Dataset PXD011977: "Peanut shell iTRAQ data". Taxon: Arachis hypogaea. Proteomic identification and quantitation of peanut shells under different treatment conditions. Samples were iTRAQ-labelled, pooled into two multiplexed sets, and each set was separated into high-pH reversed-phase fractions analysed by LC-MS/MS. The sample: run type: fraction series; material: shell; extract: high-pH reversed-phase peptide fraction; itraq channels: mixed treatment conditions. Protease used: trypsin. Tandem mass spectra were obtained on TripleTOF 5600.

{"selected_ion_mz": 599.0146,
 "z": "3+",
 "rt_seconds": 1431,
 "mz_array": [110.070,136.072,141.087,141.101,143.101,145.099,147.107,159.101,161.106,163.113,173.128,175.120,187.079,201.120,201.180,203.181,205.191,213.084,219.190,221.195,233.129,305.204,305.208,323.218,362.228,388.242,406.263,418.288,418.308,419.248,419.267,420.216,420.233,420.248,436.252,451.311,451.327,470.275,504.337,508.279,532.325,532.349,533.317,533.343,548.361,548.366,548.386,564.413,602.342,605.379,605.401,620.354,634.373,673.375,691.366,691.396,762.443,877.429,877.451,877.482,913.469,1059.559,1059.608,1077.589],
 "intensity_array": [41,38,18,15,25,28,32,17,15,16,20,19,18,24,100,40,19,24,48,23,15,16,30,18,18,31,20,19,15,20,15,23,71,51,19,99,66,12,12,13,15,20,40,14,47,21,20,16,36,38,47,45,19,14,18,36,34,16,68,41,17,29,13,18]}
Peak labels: b1+ (420.233), y1+ (451.311), b2+ (533.317), y2+ (548.366), b3-H2O+ (602.342), y3+ (605.401), b3+ (620.354), b4-H2O+ (673.375), b4+ (691.396), b5+ (762.443), b6+ (877.451), b8-H2O+ (1059.559), b8+ (1077.589)
Best candidate: (+304.21)-DISAADLSIGPK(+304.21)
Probability: 0.50
Close rivals: (+304.21)-DISAADLSLGPK(+304.21) - 0.50
Leucine and isoleucine cannot be told apart here.
Neutral mass: 1794.022 Da